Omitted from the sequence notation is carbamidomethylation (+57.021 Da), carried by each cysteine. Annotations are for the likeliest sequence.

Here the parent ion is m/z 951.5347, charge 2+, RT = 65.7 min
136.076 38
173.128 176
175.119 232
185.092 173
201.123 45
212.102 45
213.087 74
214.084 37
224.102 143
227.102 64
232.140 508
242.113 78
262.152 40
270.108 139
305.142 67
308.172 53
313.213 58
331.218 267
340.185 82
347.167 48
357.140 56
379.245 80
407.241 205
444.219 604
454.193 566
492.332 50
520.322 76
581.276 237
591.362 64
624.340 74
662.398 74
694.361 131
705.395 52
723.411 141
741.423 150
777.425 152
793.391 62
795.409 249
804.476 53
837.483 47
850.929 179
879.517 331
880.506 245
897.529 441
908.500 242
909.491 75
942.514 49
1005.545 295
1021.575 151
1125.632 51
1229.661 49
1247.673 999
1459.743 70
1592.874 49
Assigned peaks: {"y(1)": 175.119, "IGH internal": 308.172, "y(2)": 331.218, "a(4)": 379.245, "b(4)": 407.241, "a(5)": 492.332, "b(5)": 520.322, "b(6)": 591.362, "b(7)": 662.398, "b(8)": 777.425, "y(8)-H2O": 879.517, "y(8)-NH3": 880.506, "y(8)": 897.529, "p-H2O 2+": 942.514, "b(10)": 1005.545, "y(10)": 1125.632}
Possible peptides:
* VIGHLAADLDPLGLADRR | 45%
* VIGHLAADLDPLGIADRR | 45%
Mass alone cannot separate the I and L versions.

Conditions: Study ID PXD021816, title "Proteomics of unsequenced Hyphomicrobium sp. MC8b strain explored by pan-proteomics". Species of origin: Hyphomicrobium sp. MC8b. Experimental condition: strain: MC8b; material: cells; medium: mineral minimal medium; time: exponential phase; genome: PRJEB40967. Peptides were produced with trypsin as the protease. MS instrument: Q Exactive HF.